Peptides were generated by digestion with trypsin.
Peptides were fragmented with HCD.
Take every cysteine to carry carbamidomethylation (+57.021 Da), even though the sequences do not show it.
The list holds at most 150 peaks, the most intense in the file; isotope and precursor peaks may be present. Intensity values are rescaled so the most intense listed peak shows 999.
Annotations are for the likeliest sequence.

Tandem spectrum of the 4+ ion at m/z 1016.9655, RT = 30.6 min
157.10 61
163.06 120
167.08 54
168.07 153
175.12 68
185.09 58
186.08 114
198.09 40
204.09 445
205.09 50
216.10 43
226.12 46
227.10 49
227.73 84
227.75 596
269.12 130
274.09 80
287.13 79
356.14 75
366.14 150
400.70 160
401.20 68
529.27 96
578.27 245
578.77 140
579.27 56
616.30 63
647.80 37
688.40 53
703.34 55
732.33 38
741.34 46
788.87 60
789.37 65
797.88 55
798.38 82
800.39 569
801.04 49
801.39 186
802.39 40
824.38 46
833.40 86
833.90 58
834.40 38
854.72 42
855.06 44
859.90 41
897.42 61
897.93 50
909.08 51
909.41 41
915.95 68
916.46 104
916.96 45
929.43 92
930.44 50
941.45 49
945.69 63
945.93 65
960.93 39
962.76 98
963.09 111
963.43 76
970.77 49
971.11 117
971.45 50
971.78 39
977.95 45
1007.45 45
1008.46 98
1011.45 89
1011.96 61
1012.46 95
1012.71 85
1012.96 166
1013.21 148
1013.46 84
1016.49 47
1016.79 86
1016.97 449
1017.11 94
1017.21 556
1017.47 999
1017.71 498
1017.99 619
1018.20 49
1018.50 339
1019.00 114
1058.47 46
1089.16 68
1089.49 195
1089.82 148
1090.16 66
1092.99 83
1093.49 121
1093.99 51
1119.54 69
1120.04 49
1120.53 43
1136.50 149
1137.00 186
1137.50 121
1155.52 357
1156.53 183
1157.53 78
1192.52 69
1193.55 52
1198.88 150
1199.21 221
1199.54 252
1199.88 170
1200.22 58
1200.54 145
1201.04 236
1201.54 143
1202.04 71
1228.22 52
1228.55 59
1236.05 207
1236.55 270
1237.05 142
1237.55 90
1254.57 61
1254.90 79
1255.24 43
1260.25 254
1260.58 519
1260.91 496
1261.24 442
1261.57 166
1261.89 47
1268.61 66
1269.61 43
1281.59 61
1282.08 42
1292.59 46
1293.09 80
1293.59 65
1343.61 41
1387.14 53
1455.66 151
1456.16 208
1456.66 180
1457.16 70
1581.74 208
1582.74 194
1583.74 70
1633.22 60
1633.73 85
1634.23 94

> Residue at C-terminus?
R = arginine.

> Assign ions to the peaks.
m/z 157.10: int PS-CO
m/z 167.08: int PS-H2O
m/z 175.12: y1
m/z 185.09: int PS
m/z 198.09: int SQ-H2O
m/z 216.10: int SQ
m/z 226.12: int QP
m/z 227.10: int PE
m/z 269.12: b3-H2O
m/z 287.13: b3
m/z 356.14: int PEE
m/z 400.70: y7^2
m/z 401.20: y7^2 iso1
m/z 529.27: y4
m/z 578.27: y10^2
m/z 578.77: y10^2 iso1
m/z 579.27: y10^2 iso2
m/z 616.30: y5
m/z 703.34: y6
m/z 732.33: b15-H2O^2
m/z 741.34: b15^2
m/z 788.87: b16-H2O^2
m/z 789.37: b16-NH3^2
m/z 797.88: b16^2
m/z 798.38: b16^2 iso1
m/z 800.39: y7
m/z 801.39: y7 iso1
m/z 802.39: y7 iso2
m/z 833.40: b17^2
m/z 833.90: b17^2 iso1
m/z 834.40: b17^2 iso2
m/z 859.90: y15^2
m/z 897.42: b18^2
m/z 897.93: b18^2 iso1
m/z 929.43: y8
m/z 930.44: y8 iso1
m/z 960.93: y17^2
m/z 970.77: b28^3
m/z 971.11: b28^3 iso1
m/z 971.45: b28^3 iso2
m/z 971.78: b28^3 iso3
m/z 1011.45: y18^2
m/z 1011.96: y18^2 iso1
m/z 1012.46: prec-H2O^4
m/z 1012.71: prec-NH3^4
m/z 1012.96: prec-NH3^4 iso1
m/z 1013.21: prec-NH3^4 iso2
m/z 1013.46: prec-NH3^4 iso3
m/z 1058.47: y9
m/z 1089.16: b31^3
m/z 1089.49: b31^3 iso1
m/z 1089.82: b31^3 iso2
m/z 1090.16: b31^3 iso3
m/z 1092.99: y19^2
m/z 1093.49: y19^2 iso1
m/z 1093.99: y19^2 iso2
m/z 1136.50: y20^2
m/z 1137.00: y20^2 iso1
m/z 1137.50: y20^2 iso2
m/z 1155.52: y10
m/z 1156.53: y10 iso1
m/z 1157.53: y10 iso2
m/z 1198.88: y33^3
m/z 1199.21: y33^3 iso1
m/z 1199.54: y33^3 iso2
m/z 1199.88: y33^3 iso3
m/z 1236.05: y22^2
m/z 1236.55: y22^2 iso1
m/z 1237.05: y22^2 iso2
m/z 1237.55: y22^2 iso3
m/z 1254.57: b36^3
m/z 1254.90: b36^3 iso1
m/z 1255.24: b36^3 iso2
m/z 1260.25: y35^3
m/z 1260.58: y35^3 iso1
m/z 1260.91: y35^3 iso2
m/z 1261.24: y35^3 iso3
m/z 1268.61: y11
m/z 1269.61: y11 iso1
m/z 1292.59: y23^2
m/z 1293.09: y23^2 iso1
m/z 1293.59: y23^2 iso2
m/z 1455.66: b28^2
m/z 1456.16: b28^2 iso1
m/z 1456.66: b28^2 iso2
m/z 1457.16: b28^2 iso3
m/z 1581.74: y14
m/z 1582.74: y14 iso1
m/z 1583.74: y14 iso2
m/z 1633.22: b31^2
m/z 1633.73: b31^2 iso1
m/z 1634.23: b31^2 iso2

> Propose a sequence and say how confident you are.
ASQPSPPAHEAGYSTLAQSYTSDHPSELPEEPSSPQER
Certainty: almost certain, 99%
Other possibilities: none

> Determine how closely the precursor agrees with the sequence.
The expected m/z is 1016.9650, making the error +0.5 ppm.

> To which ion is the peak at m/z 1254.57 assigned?
The ion b36^3 gives the peak at m/z 1254.57; it corresponds to the first 36 residues (ASQPSPPAHEAGYSTLAQSYTSDHPSELPEEPSSPQ), charge 3+.

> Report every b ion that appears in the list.
b3, b15, b16, b17, b18, b28, b31 and b36.

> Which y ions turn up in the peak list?
y1, y4, y5, y6, y7, y8, y9, y10, y11, y14, y15, y17, y18, y19, y20, y22, y23, y33 and y35.